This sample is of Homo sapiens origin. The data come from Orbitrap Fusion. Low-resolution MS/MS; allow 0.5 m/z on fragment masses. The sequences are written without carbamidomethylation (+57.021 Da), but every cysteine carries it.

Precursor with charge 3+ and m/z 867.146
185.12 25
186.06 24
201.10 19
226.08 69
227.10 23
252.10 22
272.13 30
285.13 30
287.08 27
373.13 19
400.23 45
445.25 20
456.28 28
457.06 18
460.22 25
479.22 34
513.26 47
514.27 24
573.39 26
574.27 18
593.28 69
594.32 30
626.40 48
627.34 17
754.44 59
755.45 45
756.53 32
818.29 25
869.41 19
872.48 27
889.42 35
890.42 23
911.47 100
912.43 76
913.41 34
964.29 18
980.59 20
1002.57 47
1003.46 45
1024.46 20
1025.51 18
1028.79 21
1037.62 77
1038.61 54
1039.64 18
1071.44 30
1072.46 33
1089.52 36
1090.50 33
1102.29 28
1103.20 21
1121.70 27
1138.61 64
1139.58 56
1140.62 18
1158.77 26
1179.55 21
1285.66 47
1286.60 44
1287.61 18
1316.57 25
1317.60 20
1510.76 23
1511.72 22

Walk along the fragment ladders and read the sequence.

The neutral mass calculated from the precursor m/z 867.146 and charge 3+ is 2598.416 Da.

y series from the C-terminal end, starting value H2O + H+ (19.018):
y 185.12: +166.10 = an unread stretch
y 272.13: +87.01 = S
y 400.23: +128.10 = K/Q
y 513.26: +113.03 = L/I
y 626.40: +113.14 = L/I
y 754.44: +128.04 = K/Q
y 980.59: +226.15 = possibly E + P, or L/I + L/I (order not shown)
y 1037.62: +57.03 = G
y 1138.61: +100.99 = T
y 1285.66: +147.05 = F
y 1510.76: +225.10 = possibly K/Q + P (order not shown)
Beyond the last y ion, up to the whole peptide (MH+): 1088.66 = an unread stretch

b ladder as read from the N-terminus, with a proton (1.007) as the base:
b 479.22: +478.21 = an unread stretch
b 593.28: +114.06 = N
b 818.29: +225.01 = possibly K/Q + P (order not shown)
b 889.42: +71.13 = A
b 1002.57: +113.15 = L/I
b 1089.52: +86.95 = S

Result: <gap 478.21>N<gap 225.01>ALS<gap 225.10>FTG<gap 226.15>(K/Q)LL(K/Q)S<gap 166.10>, incomplete where a mass is shown. Any L could be I.

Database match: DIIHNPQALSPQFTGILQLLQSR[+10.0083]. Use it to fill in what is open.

478.21: DIIH, 478.254 by calculation
225.01: PQ, 225.111 by calculation
225.10: PQ, 225.111 by calculation
226.15: IL, 226.168 by calculation
166.10: R[+10.0083], 166.109 by calculation
Total: 2598.416 Da calculated, 2598.416 Da from the precursor.

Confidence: 99%
Fragment ions:
185.12,y1
272.13,y2
400.23,y3
513.26,y4
626.40,y5
754.44,y6
980.59,y8
1037.62,y9
1138.61,y10
1285.66,y11
1510.76,y13
479.22,b4
593.28,b5
818.29,b7
889.42,b8
445.25,b8²⁺
1002.57,b9
1089.52,b10
872.48,b8-NH3
1071.44,b10-H2O
201.10,a2
594.32,b5 M+1
627.34,y5 M+1
890.42,b8 M+1
1038.61,y9 M+1
1139.58,y10 M+1
1286.60,y11 M+1
1511.72,y13 M+1